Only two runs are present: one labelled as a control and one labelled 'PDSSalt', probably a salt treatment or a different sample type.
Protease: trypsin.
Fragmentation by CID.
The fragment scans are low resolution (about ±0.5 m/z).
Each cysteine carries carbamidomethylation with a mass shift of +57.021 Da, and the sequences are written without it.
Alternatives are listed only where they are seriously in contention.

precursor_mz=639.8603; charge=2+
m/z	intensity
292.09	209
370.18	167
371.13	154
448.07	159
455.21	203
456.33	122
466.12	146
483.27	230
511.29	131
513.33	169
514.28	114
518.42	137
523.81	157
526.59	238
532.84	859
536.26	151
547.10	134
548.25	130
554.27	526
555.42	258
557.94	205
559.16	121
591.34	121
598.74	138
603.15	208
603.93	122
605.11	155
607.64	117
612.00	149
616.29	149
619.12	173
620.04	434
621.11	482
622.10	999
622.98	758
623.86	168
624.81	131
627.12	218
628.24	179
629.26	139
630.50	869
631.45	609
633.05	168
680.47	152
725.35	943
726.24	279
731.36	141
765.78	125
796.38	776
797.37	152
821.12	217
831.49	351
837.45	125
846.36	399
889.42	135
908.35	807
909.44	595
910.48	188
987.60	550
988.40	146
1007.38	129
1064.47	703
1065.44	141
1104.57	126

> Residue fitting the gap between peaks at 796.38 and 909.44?
Difference 113.06, in line with leucine or isoleucine (L/I) (residue mass 113.08).

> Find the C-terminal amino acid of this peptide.
Arginine, symbol R.

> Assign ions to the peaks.
513.33,y5
725.35,y7 +PD
796.38,y8 +A
909.44,y9 +I
370.18,b5
483.27,b6 +I
554.27,b7 +A
837.45,b10 +PDA
1104.57,b13 +PAV
536.26,b7-H2O
455.21,y9^2+ or a6
630.50,parent-H2O^2+
555.42,b7 isotope
726.24,y7 isotope
797.37,y8 isotope
910.48,y9 isotope

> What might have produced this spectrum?
AGLGAIAPDAPAVR
Match probability: 99%

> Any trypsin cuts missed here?
No, none.